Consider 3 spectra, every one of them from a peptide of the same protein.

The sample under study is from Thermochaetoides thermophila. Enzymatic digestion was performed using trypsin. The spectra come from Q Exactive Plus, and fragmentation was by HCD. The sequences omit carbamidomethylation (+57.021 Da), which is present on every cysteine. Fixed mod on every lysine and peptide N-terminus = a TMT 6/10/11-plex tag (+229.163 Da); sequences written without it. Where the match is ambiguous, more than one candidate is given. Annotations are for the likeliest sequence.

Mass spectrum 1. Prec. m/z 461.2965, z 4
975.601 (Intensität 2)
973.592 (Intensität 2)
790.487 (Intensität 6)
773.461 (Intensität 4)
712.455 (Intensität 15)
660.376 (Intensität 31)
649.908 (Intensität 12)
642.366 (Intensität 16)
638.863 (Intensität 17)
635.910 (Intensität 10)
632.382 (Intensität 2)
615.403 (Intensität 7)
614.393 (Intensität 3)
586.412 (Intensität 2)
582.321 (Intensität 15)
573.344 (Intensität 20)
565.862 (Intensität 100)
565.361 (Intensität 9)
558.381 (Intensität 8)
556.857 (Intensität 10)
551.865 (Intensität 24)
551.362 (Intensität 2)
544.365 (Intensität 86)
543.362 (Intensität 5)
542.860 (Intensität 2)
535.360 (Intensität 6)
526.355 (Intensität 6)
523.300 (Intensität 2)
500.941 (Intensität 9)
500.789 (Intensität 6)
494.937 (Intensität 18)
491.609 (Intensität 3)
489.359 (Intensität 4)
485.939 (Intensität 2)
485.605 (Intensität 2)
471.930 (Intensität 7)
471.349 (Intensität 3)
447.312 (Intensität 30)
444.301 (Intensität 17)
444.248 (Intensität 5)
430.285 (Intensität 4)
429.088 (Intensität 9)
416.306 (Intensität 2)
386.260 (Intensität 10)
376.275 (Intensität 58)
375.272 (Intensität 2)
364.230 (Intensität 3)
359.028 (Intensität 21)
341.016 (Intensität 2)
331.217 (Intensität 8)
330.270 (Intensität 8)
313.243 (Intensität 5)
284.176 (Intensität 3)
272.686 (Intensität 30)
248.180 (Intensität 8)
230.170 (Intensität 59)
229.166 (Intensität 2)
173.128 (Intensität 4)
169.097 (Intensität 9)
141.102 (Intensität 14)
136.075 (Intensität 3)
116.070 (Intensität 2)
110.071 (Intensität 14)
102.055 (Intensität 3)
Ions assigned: [(102.055, "imm(E)"), (141.102, "PA-CO internal"), (169.097, "PA internal"), (230.170, "whole tag"), (272.686, "y3^2"), (331.217, "b1"), (376.275, "y1"), (416.306, "a2"), (430.285, "y2-NH3"), (444.301, "b2"), (447.312, "y2"), (471.349, "LK internal"), (526.355, "y3-H2O"), (535.360, "y6^2"), (544.365, "y3"), (556.857, "b6-H2O^2"), (558.381, "SLK internal"), (565.862, "b6^2"), (573.344, "b3"), (614.393, "b7^2"), (615.403, "y4"), (632.382, "a4"), (642.366, "b4-H2O"), (649.908, "b8^2"), (660.376, "b4"), (712.455, "y5"), (773.461, "b5")]
Interpretation: TLESLKPAPAK - 0.99

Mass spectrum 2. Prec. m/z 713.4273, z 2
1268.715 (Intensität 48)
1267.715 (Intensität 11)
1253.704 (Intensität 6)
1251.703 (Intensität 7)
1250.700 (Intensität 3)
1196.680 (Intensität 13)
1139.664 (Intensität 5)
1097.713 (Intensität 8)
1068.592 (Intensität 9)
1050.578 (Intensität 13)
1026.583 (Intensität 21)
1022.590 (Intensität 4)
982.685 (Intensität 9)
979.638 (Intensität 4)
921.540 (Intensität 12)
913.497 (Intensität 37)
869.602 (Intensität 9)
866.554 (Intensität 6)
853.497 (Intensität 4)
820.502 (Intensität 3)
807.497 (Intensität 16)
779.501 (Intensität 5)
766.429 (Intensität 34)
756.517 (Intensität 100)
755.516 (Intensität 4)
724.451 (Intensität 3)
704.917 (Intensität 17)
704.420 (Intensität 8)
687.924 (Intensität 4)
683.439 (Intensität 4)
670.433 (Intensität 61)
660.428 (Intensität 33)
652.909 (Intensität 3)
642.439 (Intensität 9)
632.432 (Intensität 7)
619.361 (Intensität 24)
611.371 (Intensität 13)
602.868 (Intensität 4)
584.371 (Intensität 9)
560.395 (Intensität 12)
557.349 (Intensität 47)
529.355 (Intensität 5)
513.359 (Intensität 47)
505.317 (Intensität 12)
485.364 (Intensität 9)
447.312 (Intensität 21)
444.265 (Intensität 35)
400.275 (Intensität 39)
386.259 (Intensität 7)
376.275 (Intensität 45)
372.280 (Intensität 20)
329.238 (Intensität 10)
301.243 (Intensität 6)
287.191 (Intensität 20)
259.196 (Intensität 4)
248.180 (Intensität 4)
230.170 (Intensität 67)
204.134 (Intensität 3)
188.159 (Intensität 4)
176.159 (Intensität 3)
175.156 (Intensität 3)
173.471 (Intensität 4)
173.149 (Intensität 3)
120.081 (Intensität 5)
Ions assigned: [(120.081, "imm(F)"), (230.170, "whole tag"), (259.196, "a1"), (287.191, "b1"), (372.280, "a2"), (376.275, "y1"), (400.275, "b2"), (485.364, "a3"), (505.317, "y2"), (513.359, "b3"), (619.361, "y3"), (632.432, "a4"), (660.428, "b4"), (704.420, "precursor-H2O^2"), (704.917, "precursor-NH3^2"), (766.429, "y4"), (779.501, "a5"), (807.497, "b5"), (913.497, "y5"), (921.540, "b6"), (1022.590, "a7"), (1026.583, "y6"), (1050.578, "b7"), (1139.664, "y7")]
Interpretation: GLLFFNEK - 0.99
Apparently also in the isolation window: GVPQIEVTFDIDADSIVHVHAK, charge 4, m/z 712.89; its peaks: b2 386.259, y2 447.312, y3 584.371, b4 611.371, y4 683.439, b5 724.451, y5 820.502, b6 853.497

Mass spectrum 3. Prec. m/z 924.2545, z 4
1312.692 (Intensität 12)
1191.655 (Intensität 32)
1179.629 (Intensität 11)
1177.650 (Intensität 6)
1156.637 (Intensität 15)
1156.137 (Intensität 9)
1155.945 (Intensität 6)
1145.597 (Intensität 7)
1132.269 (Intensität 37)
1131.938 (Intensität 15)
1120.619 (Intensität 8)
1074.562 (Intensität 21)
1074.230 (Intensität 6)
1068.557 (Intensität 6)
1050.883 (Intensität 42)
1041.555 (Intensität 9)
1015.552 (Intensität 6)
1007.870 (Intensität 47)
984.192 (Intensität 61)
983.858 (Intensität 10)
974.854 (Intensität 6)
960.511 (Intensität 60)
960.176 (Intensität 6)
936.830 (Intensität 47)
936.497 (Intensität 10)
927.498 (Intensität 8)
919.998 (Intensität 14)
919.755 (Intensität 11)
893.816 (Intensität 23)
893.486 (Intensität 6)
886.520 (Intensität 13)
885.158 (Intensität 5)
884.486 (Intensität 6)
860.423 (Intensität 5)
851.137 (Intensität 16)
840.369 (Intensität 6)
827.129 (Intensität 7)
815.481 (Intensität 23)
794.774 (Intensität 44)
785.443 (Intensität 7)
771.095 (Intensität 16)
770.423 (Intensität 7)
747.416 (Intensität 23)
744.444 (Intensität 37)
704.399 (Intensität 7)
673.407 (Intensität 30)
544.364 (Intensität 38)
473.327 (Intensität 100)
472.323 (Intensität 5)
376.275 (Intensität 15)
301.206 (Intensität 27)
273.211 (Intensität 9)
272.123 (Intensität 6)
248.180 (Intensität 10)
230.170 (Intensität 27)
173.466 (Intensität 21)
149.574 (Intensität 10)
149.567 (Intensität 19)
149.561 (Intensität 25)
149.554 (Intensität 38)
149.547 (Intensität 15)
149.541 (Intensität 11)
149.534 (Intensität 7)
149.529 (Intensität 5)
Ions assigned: [(230.170, "whole tag"), (272.123, "EAA internal"), (273.211, "a1"), (301.206, "b1"), (376.275, "y1"), (473.327, "y2"), (544.364, "y3"), (673.407, "y4"), (704.399, "b14^3"), (744.444, "y5"), (747.416, "b15^3"), (770.423, "b6"), (771.095, "b16^3"), (794.774, "b17^3"), (815.481, "y6"), (827.129, "b18^3"), (886.520, "y7"), (893.816, "b20^3"), (919.755, "precursor-H2O^4"), (919.998, "precursor-NH3^4"), (936.830, "b21^3"), (960.511, "b22^3"), (984.192, "b23^3"), (1007.870, "b24^3"), (1015.552, "y8"), (1050.883, "b25^3"), (1074.562, "b26^3"), (1120.619, "b15^2"), (1131.938, "y27^3"), (1132.269, "y27^3 iso1"), (1156.137, "b16^2"), (1156.637, "b16^2 iso1"), (1191.655, "b17^2"), (1312.692, "y11")]
Interpretation: APATEAPAEEAKKEEAAPAEEAAAEAPK - 0.99

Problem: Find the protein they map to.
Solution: Meiotic expression up-regulated protein 6 PH domain-containing protein (CTHT_0073550, G0SHV9, Chaetomium thermophilum).

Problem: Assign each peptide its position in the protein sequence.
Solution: GLLFFNEK (135-142), TLESLKPAPAK (217-227), APATEAPAEEAKKEEAAPAEEAAAEAPK (232-259).

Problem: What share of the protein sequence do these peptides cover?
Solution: That is 47 of 578 residues, so 8%.